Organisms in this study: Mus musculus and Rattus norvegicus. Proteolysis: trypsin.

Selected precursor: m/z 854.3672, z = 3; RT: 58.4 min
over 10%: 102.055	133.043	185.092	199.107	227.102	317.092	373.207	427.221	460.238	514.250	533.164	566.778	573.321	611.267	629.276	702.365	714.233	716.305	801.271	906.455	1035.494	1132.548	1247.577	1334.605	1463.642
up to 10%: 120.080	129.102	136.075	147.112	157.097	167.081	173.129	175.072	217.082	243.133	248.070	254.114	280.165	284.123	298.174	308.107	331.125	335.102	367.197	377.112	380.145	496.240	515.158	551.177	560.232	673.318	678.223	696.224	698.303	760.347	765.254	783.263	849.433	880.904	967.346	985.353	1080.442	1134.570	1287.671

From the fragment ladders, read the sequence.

Precursor neutral mass is 2560.080 Da (m/z 854.3672, charge state 3+).

Start at 19.018 (water plus a proton) and follow the y series from the C-terminus:
y1 147.112: +128.094 = K
y3 373.207: +226.095 = a gap (could be E + P, in either order)
y4 460.238: +87.031 = S
y5 573.321: +113.083 = L/I
y6 702.365: +129.044 = E
y7 849.433: +147.068 = F
y8 906.455: +57.022 = G
y9 1035.494: +129.039 = E
y10 1132.548: +97.054 = P
y11 1247.577: +115.029 = D
y12 1334.605: +87.028 = S
y13 1463.642: +129.037 = E
Beyond the last y ion, up to the whole peptide (MH+): 1097.45 = a gap, not read here

b ions in order from the N-terminus, measured from a proton (1.007):
b2 175.072: +174.065 = possibly S + S
b3 335.102: +160.030 = C(+57.02)
b5 551.177: +216.075 = a gap (could be D + T, or E + S, in either order)
b6 714.233: +163.056 = Y
b7 801.271: +87.038 = S
b9 985.353: +184.082 = a gap (could be P + S, in either order)

Joining the ladders at b 985.353 and y 1463.642: 113.10 = L/I

What the steps support is <174.065>C(+57.02)<216.075>YS<184.082>LESDPEGFELS<226.095>K; they leave the rest open. L = Leu or Ile.

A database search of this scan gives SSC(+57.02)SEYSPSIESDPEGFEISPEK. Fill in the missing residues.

174.065: SS, 174.064 by calculation
216.075: SE, 216.075 by calculation
184.082: PS, 184.085 by calculation
226.095: PE, 226.095 by calculation
Its calculated mass is 2560.080 Da, and the precursor gives 2560.080.

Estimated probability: 99%
Peak labels:
147.112	y1
373.207	y3
460.238	y4
573.321	y5
702.365	y6
849.433	y7
906.455	y8
1035.494	y9
1132.548	y10
566.778	y10(2+)
1247.577	y11
1334.605	y12
1463.642	y13
880.904	y16(2+)
175.072	b2
335.102	b3
551.177	b5
714.233	b6
801.271	b7
985.353	b9
129.102	y1-H2O
317.092	b3-H2O
533.164	b5-H2O
696.224	b6-H2O
783.263	b7-H2O
967.346	b9-H2O
157.097	internal SP-CO
167.081	internal SP-H2O
185.092	internal SP
199.107	internal PE-CO
217.082	internal SE
227.102	internal PE
243.133	internal IE
248.070	internal SC(+57.02)
280.165	internal PSI-H2O
284.123	internal PEG
298.174	internal PSI
377.112	internal C(+57.02)SE
380.145	internal SEY
427.221	internal PSIE
514.250	internal PSIES
560.232	internal PEGFE
629.276	internal PSIESD
673.318	internal PEGFEI
102.055	imm. E
120.080	imm. F
133.043	imm. C(cam)
136.075	imm. Y